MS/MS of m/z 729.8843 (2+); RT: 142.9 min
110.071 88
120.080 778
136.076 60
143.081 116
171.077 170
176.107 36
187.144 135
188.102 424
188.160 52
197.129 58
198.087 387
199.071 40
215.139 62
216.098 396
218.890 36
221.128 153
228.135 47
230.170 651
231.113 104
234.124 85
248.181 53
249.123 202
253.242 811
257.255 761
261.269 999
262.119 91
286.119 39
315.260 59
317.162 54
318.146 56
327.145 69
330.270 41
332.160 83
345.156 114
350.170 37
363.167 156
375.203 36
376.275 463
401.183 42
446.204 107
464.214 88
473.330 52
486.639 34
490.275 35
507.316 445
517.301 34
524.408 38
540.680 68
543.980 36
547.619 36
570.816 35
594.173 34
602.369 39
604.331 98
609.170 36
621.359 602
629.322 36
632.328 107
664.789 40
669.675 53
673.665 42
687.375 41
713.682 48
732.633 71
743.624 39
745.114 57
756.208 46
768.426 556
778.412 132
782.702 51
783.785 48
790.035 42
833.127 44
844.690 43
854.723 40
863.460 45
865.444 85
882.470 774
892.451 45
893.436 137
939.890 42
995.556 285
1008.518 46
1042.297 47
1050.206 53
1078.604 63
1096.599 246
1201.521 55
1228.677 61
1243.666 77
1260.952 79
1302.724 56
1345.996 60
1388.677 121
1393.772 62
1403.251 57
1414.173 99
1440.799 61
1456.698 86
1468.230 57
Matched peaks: {"120.080": "imm(F)", "187.144": "int(TL-CO)", "188.102": "a_2+", "197.129": "int(TL-H2O)", "198.087": "b_2-H2O+", "199.071": "b_2-NH3+", "215.139": "int(TL)", "216.098": "b_2+", "221.128": "int(TF-CO)", "228.135": "int(LN)", "230.170": "whole tag", "231.113": "int(TF-H2O)", "234.124": "int(NF-CO)", "249.123": "int(TF)", "262.119": "int(NF)", "332.160": "int(TFT-H2O)", "345.156": "b_3-H2O+", "350.170": "int(TFT)", "363.167": "b_3+", "375.203": "int(LNF)", "376.275": "y_1+", "446.204": "b_4-H2O+", "464.214": "b_4+", "507.316": "y_2+", "604.331": "y_3-NH3+", "621.359": "y_3+", "768.426": "y_4+", "865.444": "y_5-NH3+", "882.470": "y_5+", "995.556": "y_6+", "1096.599": "y_7+", "1243.666": "y_8+"}
Candidates:
#1 NTFTLNFNMK(+229.16) (confidence 99%)
Mods: a TMT 6/10/11-plex tag on K10; Elemental formula: C63[13C]4H104N15[15N]O18S

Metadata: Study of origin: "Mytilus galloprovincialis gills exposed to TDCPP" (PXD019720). The sample analysed here came from Mytilus galloprovincialis. Proteins were proteolysed with trypsin. Instrument: LTQ Orbitrap Elite.